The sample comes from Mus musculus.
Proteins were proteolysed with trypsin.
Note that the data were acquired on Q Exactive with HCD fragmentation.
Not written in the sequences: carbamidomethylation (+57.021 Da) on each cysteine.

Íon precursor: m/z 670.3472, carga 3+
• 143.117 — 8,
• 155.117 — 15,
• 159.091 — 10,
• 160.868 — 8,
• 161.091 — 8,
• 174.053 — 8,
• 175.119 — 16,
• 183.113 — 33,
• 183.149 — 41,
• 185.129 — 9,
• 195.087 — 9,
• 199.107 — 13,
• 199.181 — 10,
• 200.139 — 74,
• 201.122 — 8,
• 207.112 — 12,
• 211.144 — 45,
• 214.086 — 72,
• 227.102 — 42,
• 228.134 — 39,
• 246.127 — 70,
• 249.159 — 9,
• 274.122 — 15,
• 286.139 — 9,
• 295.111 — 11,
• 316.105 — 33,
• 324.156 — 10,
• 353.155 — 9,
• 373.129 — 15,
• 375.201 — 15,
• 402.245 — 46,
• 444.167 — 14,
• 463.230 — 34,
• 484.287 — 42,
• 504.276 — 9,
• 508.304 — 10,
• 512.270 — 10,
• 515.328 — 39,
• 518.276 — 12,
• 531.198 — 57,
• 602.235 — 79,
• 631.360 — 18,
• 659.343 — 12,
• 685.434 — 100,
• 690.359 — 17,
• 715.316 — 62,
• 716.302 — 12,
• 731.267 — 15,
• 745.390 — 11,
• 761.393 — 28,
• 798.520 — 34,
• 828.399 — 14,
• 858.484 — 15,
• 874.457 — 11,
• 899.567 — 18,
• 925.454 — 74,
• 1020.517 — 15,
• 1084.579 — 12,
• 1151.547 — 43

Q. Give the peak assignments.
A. 602.235 = y6, 200.139 = a2, 925.454 = y9, 715.316 = y7, 531.198 = y5, 1151.547 = y11, 484.287 = internal K[GG]QL, 228.134 = b2, 463.230 = y9 2+, 316.105 = y2, 373.129 = y3, 858.484 = b6, 375.201 = b3, 828.399 = y8, 444.167 = y4, 1084.579 = b8, 745.390 = b5, 324.156 = internal PEP, 353.155 = internal SAGH

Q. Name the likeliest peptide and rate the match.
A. NLFK[GG]QLPEPLLASAGHC - 99%

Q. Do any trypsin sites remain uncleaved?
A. No site was missed.

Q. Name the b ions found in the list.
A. b2, b3, b5, b6 and b8.